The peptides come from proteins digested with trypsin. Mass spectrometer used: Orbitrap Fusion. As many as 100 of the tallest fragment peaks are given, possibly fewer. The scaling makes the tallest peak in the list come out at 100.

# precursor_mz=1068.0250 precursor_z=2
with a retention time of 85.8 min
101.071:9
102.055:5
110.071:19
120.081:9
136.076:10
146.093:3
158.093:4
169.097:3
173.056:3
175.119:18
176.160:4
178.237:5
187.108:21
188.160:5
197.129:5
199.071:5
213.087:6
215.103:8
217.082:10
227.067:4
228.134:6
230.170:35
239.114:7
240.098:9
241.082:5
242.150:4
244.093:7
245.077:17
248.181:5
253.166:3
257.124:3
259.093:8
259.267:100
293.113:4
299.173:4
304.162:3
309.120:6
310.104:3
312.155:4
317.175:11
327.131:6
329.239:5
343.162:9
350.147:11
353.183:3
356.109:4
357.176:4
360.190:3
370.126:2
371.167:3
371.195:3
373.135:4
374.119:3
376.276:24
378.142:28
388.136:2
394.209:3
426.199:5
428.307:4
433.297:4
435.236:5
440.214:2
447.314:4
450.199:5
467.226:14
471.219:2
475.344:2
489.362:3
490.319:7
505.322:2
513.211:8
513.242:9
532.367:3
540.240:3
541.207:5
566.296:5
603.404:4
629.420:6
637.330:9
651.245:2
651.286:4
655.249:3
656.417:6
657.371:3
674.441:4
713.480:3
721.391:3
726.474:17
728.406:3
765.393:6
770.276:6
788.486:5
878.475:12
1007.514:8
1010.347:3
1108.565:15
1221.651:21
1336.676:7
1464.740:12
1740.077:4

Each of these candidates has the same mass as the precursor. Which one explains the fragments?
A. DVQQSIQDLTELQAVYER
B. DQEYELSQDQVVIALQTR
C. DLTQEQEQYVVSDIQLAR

Choice A, DVQQSIQDLTELQAVYER. Tally of matched b and y ions: 15 for A, 3 for B and 1 for C.

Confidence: fairly confident
Fragment assignments: Q immonium = 101.071, E immonium = 102.055, Y immonium = 136.076, y1-NH3 = 158.093, y1 = 175.119, a2 = 187.108, b2 = 215.103, QAV internal = 299.173, y2 = 304.162, b3 = 343.162, ELQ-H2O internal = 353.183, IQD internal = 357.176, ELQ internal = 371.195, y3-NH3 = 450.199, y3 = 467.226, b4 = 471.219, b5-H2O = 540.240, y4 = 566.296, y5 = 637.330, y6 = 765.393, y7 = 878.475, y8 = 1007.514, y9 = 1108.565, y10 = 1221.651, y11 = 1336.676, y12 = 1464.740